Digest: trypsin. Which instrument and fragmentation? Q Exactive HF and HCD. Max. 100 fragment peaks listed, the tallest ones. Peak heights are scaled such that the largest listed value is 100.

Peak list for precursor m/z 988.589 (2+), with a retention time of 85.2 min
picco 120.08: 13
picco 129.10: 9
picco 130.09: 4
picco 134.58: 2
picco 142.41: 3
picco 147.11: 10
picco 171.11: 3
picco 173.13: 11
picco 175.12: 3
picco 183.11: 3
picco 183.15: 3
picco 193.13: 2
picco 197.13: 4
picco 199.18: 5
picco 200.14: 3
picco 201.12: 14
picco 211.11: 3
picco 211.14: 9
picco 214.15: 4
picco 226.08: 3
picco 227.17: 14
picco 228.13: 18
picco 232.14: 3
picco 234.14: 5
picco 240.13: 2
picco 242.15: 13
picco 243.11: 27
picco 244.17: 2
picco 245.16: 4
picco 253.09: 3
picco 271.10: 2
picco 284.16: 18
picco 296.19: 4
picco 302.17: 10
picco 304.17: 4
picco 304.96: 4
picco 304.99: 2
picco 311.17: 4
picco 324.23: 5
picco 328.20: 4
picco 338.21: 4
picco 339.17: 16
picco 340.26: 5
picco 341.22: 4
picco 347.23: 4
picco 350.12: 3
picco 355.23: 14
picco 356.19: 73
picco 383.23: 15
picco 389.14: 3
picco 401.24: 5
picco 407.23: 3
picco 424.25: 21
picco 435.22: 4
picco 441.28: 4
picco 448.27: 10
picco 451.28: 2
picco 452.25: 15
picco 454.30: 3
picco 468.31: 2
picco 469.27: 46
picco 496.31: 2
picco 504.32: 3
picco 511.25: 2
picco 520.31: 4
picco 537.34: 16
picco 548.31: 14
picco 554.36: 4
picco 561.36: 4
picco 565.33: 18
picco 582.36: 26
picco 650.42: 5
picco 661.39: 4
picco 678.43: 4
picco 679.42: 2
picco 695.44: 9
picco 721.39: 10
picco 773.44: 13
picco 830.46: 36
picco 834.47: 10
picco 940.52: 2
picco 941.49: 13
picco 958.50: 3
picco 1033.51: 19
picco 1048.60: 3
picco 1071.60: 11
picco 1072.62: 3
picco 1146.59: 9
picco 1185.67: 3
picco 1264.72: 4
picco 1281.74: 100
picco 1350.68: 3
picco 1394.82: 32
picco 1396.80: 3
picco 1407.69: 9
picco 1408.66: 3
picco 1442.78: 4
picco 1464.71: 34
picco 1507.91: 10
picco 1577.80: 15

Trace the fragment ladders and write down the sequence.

From precursor m/z 988.589 and charge 2+, the neutral mass comes to 1975.163 Da.

y series, reading in from the C-terminus, initial value water plus a proton (19.018):
y1 147.11: +128.09 = K
y2 234.14: +87.03 = S
y3 347.23: +113.09 = L/I
y4 448.27: +101.04 = T
y5 561.36: +113.09 = L/I
y7 773.44: +212.08 = tentatively D + P, order unknown
y8 830.46: +57.02 = G
y9 958.50: +128.04 = Q
y10 1071.60: +113.10 = L/I
y12 1281.74: +210.14 = tentatively L/I + P, order unknown
y13 1394.82: +113.08 = L/I
y14 1507.91: +113.09 = L/I
From the final y ion to the full peptide (MH+): 468.26 = a gap, left open

b ions: N-terminus first, starting mass one proton (1.007):
b2 228.13: +227.12 = tentatively A + R, or L/I + N, or Q + V, order unknown
b3 356.19: +128.06 = Q
b4 469.27: +113.08 = L/I
b5 582.36: +113.09 = L/I
b6 695.44: +113.08 = L/I

Sequence with mass gaps: <gap 227.12>QLLL<gap 210.14>LQG<gap 212.08>LTLSK. Read L as L or I.

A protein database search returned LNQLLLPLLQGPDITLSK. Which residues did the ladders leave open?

- LN: calculated 227.127, observed 227.12
- PL: calculated 210.137, observed 210.14
- PD: calculated 212.080, observed 212.08
Calculated mass 1975.172 Da; observed 1975.163 Da.

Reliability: high
Peak assignments: 147.11 y1 +K, 234.14 y2 +S, 347.23 y3 +L, 448.27 y4 +T, 561.36 y5 +I, 773.44 y7 +PD, 830.46 y8 +G, 958.50 y9 +Q, 1071.60 y10 +L, 1281.74 y12 +PL, 1394.82 y13 +L, 1507.91 y14 +L, 228.13 b2 +LN, 356.19 b3 +Q, 469.27 b4 +L, 582.36 b5 +L, 695.44 b6 +L, 129.10 y1-H2O, 130.09 y1-NH3, 941.49 y9-NH3, 1264.72 y12-NH3, 211.11 b2-NH3, 339.17 b3-NH3, 452.25 b4-NH3, 565.33 b5-NH3, 200.14 a2, 328.20 a3, 441.28 a4, 554.36 a5, 173.13 int LS-CO, 183.11 int LS-H2O, 183.15 int LP-CO, 199.18 int LL-CO, 201.12 int LS, 211.14 int LP, 214.15 int QL-CO, 227.17 int LL, 242.15 int QL, 243.11 int NQ, 284.16 int TLS-H2O, 302.17 int TLS, 324.23 int LLP, 340.26 int LLL, 355.23 int QLL